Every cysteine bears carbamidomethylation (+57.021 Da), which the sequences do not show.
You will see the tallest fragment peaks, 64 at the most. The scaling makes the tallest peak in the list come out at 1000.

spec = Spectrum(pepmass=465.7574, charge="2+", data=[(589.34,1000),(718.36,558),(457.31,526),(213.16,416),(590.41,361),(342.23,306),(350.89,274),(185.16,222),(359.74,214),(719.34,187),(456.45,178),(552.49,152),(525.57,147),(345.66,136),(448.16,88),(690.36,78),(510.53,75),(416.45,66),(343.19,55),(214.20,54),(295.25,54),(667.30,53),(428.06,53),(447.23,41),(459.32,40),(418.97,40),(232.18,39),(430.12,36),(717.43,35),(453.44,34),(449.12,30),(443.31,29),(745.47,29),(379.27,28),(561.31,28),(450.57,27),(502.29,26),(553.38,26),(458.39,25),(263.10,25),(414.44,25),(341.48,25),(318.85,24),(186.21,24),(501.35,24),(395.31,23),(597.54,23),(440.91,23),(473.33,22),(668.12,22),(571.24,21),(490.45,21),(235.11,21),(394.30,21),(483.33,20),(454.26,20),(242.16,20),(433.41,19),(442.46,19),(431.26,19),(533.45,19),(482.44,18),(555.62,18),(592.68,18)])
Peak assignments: 232.18 (y2), 379.27 (y3), 589.34 (y5), 718.36 (y6), 359.74 (y6(2+)), 213.16 (b2), 342.23 (b3), 552.49 (b5), 350.89 (y6-H2O(2+)), 185.16 (a2), 553.38 (b5 13C), 590.41 (y5 13C), 719.34 (y6 13C)
Possible identities:
1) VLEPLM[Oxidation]GR: 98%
Modifications: oxidation on M6
Calculated mass: 929.5004 Da
Error: -0.2 ppm
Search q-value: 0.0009
Neutral mass: 929.500 Da
Residues whose order the peaks leave open: V1-L2, P4-L5, G7-R8

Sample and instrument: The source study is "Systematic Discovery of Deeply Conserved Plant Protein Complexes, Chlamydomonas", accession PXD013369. Source species: Chlamydomonas reinhardtii. Experimental condition: run type: fraction series; strain: UTEX 2337 (cell wall-less); material: whole cells; extract: nuclear extract (CelLytic PN kit); method: size exclusion fractionation (BioSep-SEC-s4000), Orbitrap Fusion; fraction: 27. Digestion was done with trypsin. Low-resolution MS/MS; allow 0.5 m/z on fragment masses.